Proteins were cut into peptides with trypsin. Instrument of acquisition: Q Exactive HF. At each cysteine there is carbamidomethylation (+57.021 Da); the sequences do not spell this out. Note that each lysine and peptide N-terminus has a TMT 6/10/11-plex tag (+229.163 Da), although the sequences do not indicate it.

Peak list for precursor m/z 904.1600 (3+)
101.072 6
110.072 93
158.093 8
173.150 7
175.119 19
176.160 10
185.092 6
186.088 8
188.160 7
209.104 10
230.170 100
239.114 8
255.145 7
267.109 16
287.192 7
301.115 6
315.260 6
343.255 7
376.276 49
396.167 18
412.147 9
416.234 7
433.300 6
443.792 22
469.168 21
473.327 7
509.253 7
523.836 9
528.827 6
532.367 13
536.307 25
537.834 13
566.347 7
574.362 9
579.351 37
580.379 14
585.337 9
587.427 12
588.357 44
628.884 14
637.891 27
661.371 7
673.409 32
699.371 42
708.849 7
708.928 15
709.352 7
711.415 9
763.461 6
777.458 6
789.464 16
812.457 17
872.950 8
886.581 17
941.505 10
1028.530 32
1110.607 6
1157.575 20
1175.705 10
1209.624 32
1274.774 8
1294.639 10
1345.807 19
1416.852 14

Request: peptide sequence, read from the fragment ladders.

The precursor sits at m/z 904.1600 with charge 3+, so the neutral mass is 2709.458 Da.

y-ion series, C-terminus onward, starting at 19.018 (water plus a proton):
y1 376.276: +357.258 = K(+229.16)
y2 536.307: +160.031 = C(+57.02)
y3 699.371: +163.064 = Y
y4 812.457: +113.086 = L/I
y5 941.505: +129.048 = E
y6 1028.530: +87.025 = S
y7 1157.575: +129.045 = E
y8 1294.639: +137.064 = H
From the end of the y ladder to the whole peptide (MH+): 1415.83 = an unresolved gap

b fragments, read from the N-terminus, starting with one proton (1.007):
b1 587.427: +586.420 = K(+229.16) with the terminal +229.16
b? 886.581: +299.154 = possibly L/I + W
b? 1175.705: +289.124 = an unresolved gap
b? 1274.774: +99.069 = V
b? 1345.807: +71.033 = A
b? 1416.852: +71.045 = A

Result: K[gap 299.154][gap 289.124]VAAHESELYCK, incomplete where a mass is shown. Read L as L or I.

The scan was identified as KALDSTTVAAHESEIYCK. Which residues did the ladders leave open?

299.154: ALD, 299.148 by calculation
289.124: STT, 289.127 by calculation
The whole peptide comes to 2709.462 Da, against 2709.458 measured.

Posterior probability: 0.90
Labelled peaks: 110.072 is imm H | 209.104 is int AH | 230.170 is intact tag | 239.114 is int HE-28 | 267.109 is int HE | 376.276 is y1 | 443.792 is b4(2+) | 528.827 is b6-18(2+) | 536.307 is y2 | 537.834 is b6(2+) | 579.351 is b7-18(2+) | 587.427 is b1 | 588.357 is b7(2+) | 628.884 is b8-18(2+) | 637.891 is b8(2+) | 673.409 is b9(2+) | 699.371 is y3 | 708.928 is b10(2+) | 777.458 is b11(2+) | 812.457 is y4 | 886.581 is b4 | 941.505 is y5 | 1028.530 is y6 | 1157.575 is y7 | 1175.705 is b7 | 1274.774 is b8 | 1294.639 is y8 | 1345.807 is b9 | 1416.852 is b10